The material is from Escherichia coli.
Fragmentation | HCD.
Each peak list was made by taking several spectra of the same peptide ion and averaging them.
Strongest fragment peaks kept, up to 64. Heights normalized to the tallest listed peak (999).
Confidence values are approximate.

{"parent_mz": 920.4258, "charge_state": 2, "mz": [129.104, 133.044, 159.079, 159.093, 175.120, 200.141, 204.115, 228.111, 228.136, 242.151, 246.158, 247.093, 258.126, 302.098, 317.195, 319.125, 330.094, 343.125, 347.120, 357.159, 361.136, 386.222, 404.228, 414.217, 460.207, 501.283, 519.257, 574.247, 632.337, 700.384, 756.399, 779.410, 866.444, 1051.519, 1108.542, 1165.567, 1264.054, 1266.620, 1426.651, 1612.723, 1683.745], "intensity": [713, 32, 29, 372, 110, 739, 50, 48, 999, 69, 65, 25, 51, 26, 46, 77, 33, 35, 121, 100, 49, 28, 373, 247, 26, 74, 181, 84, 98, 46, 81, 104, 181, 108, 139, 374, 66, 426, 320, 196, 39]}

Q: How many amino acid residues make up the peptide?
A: It contains 17 residues.

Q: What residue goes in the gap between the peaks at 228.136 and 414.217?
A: They sit 186.081 apart, and that matches tryptophan (W) (residue mass 186.079).

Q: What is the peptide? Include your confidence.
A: (+57.02)-VAWC(+57.02)TGGGQSFIDSAAR
Match confidence: 99%

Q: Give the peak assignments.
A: b2 (228.136); a2 (200.141); a1 (129.104); y13 (1266.620); y12 (1165.567); y4 (404.228); Imm-W (159.093); y14 (1426.651); b3 (414.217); y15 (1612.723); y5 (519.257); y8 (866.444); y11 (1108.542); int. WC(+57.02) (347.120); y1 (175.120); y10 (1051.519); y7 (779.410); y6 (632.337); b4 (574.247); int. WC(+57.02)-CO (319.125); y2 (246.158); int. AW (258.126); y3 (317.195); Imm-C(cam) (133.044); int. TG (159.079); a3 (386.222)

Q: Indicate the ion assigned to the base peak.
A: For m/z 228.136, the assignment is b2: the first 2 residues (VA), charge 1+.